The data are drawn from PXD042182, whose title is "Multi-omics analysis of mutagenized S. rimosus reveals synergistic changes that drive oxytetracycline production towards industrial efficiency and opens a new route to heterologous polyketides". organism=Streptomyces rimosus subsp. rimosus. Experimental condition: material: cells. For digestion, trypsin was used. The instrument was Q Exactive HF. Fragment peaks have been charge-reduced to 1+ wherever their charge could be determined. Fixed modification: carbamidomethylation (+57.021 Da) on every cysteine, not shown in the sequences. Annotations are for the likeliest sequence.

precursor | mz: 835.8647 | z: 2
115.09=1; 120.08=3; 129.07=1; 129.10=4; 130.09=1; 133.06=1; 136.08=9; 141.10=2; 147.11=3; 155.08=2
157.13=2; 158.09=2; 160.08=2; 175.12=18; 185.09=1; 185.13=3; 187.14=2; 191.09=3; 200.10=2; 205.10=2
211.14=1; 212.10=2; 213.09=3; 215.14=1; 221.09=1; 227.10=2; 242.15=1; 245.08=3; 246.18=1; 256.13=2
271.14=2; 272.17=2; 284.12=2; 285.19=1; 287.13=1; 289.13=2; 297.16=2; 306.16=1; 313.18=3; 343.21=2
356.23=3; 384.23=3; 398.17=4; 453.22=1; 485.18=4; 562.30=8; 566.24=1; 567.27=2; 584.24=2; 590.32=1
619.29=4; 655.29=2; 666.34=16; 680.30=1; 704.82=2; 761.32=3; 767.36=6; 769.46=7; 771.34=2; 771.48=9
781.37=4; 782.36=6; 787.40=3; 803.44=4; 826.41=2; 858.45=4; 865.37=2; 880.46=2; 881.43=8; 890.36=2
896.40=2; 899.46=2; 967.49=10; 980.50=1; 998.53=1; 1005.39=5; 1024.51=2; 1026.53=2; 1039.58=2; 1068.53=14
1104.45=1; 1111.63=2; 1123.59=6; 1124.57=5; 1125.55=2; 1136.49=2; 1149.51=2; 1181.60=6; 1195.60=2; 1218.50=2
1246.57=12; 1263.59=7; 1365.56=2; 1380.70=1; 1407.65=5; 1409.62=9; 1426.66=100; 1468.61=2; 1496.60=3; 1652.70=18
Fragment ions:
ion	m/z
y1	175.12
y2	306.16
y3	453.22
y4	567.27
y5	666.34
y6	781.37
y7	896.40
y10	1263.59
y11	1426.66
y12++	771.34
b2	245.08
b7	890.36
b8	1005.39
b9	1104.45
b10	1218.50
b11	1365.56
b12	1496.60
y1-NH3	158.09
y2-NH3	289.13
y9-NH3	1149.51
y10-NH3	1246.57
y11-NH3	1409.62
y11-H2O++	704.82
a12	1468.61
internal-PN	212.10
imm. F	120.08
imm. Y	136.08
Candidates:
  EDYPNRDDVNFMR | 0.99
Elemental formula: C70H103N21O25S | Calculated monoisotopic mass: 1669.7155 Da | Error: -0.4 ppm | Share of listed intensity explained: 48% | Bonds covered: 10 of 12 | Order not fixed by the main ion series: P4-R6